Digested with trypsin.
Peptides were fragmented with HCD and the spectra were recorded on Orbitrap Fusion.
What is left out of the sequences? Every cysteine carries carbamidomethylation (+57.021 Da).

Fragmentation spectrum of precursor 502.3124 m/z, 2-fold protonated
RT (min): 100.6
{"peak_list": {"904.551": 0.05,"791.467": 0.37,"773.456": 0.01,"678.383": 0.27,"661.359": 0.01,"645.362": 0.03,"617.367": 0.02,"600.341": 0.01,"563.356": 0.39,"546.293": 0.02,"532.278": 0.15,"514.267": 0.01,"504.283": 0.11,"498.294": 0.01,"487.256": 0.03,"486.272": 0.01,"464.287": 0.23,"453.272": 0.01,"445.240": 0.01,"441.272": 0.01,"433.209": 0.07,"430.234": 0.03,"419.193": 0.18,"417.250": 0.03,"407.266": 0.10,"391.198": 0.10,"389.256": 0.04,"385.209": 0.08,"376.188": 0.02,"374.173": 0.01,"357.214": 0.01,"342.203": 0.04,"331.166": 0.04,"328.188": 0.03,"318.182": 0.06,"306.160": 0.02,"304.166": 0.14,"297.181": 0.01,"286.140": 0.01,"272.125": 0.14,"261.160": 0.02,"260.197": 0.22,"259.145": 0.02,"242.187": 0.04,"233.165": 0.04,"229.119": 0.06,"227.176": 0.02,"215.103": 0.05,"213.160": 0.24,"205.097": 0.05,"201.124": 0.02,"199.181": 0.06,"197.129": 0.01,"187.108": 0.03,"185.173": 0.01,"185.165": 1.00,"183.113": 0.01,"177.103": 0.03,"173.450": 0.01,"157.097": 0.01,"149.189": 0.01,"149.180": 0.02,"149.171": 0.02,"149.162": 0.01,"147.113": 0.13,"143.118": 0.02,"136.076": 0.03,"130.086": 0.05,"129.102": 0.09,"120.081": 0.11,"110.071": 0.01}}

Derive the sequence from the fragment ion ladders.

Precursor m/z 502.3124 at 2+ works out to 1002.610 Da neutral mass.

Starting from water plus a proton (19.018), the y series reads from the C-terminus:
y1 147.113: +128.095 = K
y2 260.197: +113.084 = L/I
y3 407.266: +147.069 = F
y4 464.287: +57.021 = G
y5 563.356: +99.069 = V
y6 678.383: +115.027 = D
y7 791.467: +113.084 = L/I
y8 904.551: +113.084 = L/I
Beyond the last y ion, up to the whole peptide (MH+): 99.07 = V

From the N-terminus, the b series, with one proton (1.007) as its origin:
b2 213.160: +212.153 = a gap that fits L/I + V (order open)
b4 441.272: +228.112 = a gap that fits D + L/I, or E + V, or M + P (order open)

The peptide assignment is VIIDVGFLK, for which the calculated mass is 1002.611 Da. The steps do not tell L from I, so the letters chosen there are not shown by the ladders.

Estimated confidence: almost certain, 99%
Assigned peaks: {"120.081": "F immonium", "129.102": "y1-H2O", "130.086": "y1-NH3", "147.113": "y1", "157.097": "int. VG", "177.103": "int. GF-CO", "185.165": "a2", "187.108": "int. DV-CO", "199.181": "int. II-CO", "201.124": "int. ID-CO", "205.097": "int. GF", "213.160": "b2", "215.103": "int. DV", "227.176": "int. II", "229.119": "int. ID", "233.165": "int. FL-CO", "242.187": "y2-H2O", "260.197": "y2", "261.160": "int. FL", "272.125": "int. DVG", "304.166": "int. VGF", "318.182": "int. GFL", "328.188": "int. IDV", "342.203": "int. IID", "385.209": "int. IDVG", "389.256": "y3-H2O", "407.266": "y3", "417.250": "int. VGFL", "419.193": "int. DVGF", "441.272": "b4", "464.287": "y4", "563.356": "y5", "661.359": "y6-NH3", "678.383": "y6", "773.456": "y7-H2O", "791.467": "y7", "904.551": "y8"}